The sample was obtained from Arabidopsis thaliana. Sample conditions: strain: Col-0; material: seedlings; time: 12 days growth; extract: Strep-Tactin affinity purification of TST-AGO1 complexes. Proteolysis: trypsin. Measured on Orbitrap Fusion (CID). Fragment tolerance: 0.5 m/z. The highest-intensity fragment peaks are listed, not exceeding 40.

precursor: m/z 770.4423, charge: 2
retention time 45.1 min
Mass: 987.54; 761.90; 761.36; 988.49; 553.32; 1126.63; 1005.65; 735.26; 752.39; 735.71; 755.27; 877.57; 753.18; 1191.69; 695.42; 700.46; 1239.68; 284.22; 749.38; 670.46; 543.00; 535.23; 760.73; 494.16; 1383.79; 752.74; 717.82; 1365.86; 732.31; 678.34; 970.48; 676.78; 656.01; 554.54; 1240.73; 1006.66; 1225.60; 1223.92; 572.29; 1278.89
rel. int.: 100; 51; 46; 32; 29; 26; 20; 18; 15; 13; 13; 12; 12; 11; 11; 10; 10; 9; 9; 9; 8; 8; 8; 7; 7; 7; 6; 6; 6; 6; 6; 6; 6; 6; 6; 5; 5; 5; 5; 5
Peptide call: ALVIRPVQQWSSR
Conf.: almost certain, 99%
PTMs: none | Calculated monoisotopic mass: 1538.8681 Da | Bond coverage: 11 of 12 | Neutral mass: 1538.870 Da | Residues the ladder does not order: P6-V7
Matched peaks: b3 (284.22), y4 (535.23), b5 (553.32), y9++ (572.29), y11++ (678.34), y12++ (735.26), b7 (749.38), precursor-H2O++ (761.90), b8 (877.57), y8-NH3 (970.48), y8 (987.54), y8 isotope (988.49), b9 (1005.65), b9 isotope (1006.66), y9-NH3 (1126.63), b10 (1191.69), y10-NH3 (1239.68), y10-NH3 isotope (1240.73), b11 (1278.89), b12 (1365.86)